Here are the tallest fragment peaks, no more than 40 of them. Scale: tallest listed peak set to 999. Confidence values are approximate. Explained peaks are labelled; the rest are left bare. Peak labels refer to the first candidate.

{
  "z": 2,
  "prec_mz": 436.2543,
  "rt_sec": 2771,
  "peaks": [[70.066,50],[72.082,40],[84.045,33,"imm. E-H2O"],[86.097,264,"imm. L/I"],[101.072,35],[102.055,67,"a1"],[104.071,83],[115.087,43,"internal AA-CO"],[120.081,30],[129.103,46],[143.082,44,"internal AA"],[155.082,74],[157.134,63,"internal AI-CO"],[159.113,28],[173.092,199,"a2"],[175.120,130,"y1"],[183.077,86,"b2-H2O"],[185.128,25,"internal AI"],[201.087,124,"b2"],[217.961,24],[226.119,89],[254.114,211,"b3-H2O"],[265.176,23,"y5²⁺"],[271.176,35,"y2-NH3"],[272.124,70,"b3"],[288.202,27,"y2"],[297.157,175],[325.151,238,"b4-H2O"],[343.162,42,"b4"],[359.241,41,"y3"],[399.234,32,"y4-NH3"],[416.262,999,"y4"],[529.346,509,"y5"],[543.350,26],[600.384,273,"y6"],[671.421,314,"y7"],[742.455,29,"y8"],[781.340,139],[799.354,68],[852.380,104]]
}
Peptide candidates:
#1 EAAAIGALR, probability 99%
Modifications: none | Bonds covered: 8 of 8 | Source protein: Leukocyte receptor cluster member 9 (LENG9, Q96B70) | Position in protein: 376-384 | Observed mass: 870.494 Da

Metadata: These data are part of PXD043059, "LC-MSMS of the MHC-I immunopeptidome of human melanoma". Organism of origin: Homo sapiens. Sample details: extract: MHC class I immunoprecipitated peptides. Which protease was used? None; the peptides were measured undigested. Spectrometer: orbitrap.